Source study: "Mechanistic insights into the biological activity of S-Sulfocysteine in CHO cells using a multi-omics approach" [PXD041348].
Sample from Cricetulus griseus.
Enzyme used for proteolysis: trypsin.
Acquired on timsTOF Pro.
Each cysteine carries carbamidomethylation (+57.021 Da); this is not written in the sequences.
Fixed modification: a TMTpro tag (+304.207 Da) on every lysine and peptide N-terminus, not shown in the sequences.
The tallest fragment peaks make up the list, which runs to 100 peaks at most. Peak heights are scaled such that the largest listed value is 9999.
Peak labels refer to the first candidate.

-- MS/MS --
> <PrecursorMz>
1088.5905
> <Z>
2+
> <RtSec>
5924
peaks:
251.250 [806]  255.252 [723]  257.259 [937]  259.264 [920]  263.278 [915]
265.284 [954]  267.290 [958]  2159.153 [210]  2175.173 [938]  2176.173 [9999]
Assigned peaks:
2176.173 p
Sequences that fit:
1. SNTYDLQESNVGLK, 60%